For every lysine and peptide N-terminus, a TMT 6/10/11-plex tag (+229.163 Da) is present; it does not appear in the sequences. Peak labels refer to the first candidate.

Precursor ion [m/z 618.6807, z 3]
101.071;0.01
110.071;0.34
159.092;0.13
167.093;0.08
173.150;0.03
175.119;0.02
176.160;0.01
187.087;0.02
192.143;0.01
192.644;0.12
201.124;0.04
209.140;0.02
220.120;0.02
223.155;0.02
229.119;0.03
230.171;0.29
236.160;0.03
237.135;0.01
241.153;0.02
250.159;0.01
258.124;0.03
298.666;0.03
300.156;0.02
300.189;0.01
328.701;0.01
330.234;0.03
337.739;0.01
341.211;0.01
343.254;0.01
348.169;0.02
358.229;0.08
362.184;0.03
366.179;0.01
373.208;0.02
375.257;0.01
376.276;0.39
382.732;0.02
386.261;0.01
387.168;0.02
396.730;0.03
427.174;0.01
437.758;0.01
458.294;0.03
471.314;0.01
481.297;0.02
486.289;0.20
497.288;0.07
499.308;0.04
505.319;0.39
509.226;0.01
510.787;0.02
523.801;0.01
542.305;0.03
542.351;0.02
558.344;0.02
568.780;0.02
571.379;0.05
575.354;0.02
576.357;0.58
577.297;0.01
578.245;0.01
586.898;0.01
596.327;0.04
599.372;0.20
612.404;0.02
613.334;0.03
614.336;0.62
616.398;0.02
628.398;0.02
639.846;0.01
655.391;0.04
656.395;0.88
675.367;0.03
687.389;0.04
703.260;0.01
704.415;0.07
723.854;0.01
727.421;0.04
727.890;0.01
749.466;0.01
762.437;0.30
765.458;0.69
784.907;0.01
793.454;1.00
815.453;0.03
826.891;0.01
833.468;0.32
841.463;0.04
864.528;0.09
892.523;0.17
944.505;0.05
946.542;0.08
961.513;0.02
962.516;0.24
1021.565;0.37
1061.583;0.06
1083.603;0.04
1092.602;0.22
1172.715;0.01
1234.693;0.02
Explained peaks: y1 at 376.276 | y2 at 505.319 | y3 at 576.357 | y4 at 762.437 | y5 at 833.468 | y6 at 962.516 | y7 at 1061.583 | b1 at 358.229 | b2 at 486.289 | b3 at 599.372 | b4 at 656.395 | b5 at 793.454 | b6 at 892.523 | b7 at 1021.565 | b8 at 1092.602 | b9²⁺ at 639.846 | b10²⁺ at 675.367 | y3-H2O at 558.344 | y4-NH3²⁺ at 373.208 | y6-H2O at 944.505 | b6-H2O²⁺ at 437.758 | a1 at 330.234 | a2 at 458.294 | a3 at 571.379 | a4 at 628.398 | a5 at 765.458 | a6 at 864.528 | internal-VE-CO at 201.124 | internal-HV-CO at 209.140 | internal-VE at 229.119 | internal-HV at 237.135 | internal-AW at 258.124 | internal-VEA at 300.156 | internal-HVE-H2O at 348.169 | internal-HVE at 366.179 | internal-EAW at 387.168 | Q immonium at 101.071 | H immonium at 110.071 | W immonium at 159.092 | tag ion at 230.171
Hits:
* QQLGHVEAWAEK (prob. 99%)
Chemical formula: C78[13C]8H134N20[15N]2O23 | Precursor error: +0.1 ppm | Matched intensity: 78% | Cleavages seen: 11 of 11 | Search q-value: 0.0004 | Protein: Afadin (AFDN, A0A8C0RDW1) | Species: Canis lupus | Observed mass: 1853.020 Da | Order not shown by the fragments: none

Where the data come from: Sample: Canis lupus familiaris. Enzyme used for proteolysis: trypsin. The data come from Orbitrap Fusion Lumos.